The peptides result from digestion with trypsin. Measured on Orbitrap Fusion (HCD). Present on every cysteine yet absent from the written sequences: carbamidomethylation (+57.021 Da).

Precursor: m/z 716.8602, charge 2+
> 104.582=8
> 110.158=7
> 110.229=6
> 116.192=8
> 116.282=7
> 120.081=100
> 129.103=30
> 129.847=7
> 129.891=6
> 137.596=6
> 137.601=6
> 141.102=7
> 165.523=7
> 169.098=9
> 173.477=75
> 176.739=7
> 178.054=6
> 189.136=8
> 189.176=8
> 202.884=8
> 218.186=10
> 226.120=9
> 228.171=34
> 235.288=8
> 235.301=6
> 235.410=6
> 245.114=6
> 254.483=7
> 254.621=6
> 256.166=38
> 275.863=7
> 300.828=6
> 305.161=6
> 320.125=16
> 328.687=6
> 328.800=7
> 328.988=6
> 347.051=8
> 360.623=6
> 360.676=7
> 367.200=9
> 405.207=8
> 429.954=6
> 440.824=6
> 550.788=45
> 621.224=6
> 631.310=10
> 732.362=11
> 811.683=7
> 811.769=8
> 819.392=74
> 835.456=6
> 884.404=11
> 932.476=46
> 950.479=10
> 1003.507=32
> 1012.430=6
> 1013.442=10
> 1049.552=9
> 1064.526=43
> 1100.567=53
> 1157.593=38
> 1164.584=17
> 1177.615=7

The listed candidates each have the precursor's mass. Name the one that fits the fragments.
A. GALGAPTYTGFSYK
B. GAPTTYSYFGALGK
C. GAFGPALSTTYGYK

The answer is C.

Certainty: 99%
Matched peaks: immonium F = 120.081; y1-H2O = 129.103; PA-CO internal = 141.102; PA internal = 169.098; GPA internal = 226.120; y3 = 367.200; y10++ = 550.788; y5 = 631.310; y6 = 732.362; y7 = 819.392; y8 = 932.476; y9 = 1003.507; y10 = 1100.567; y11 = 1157.593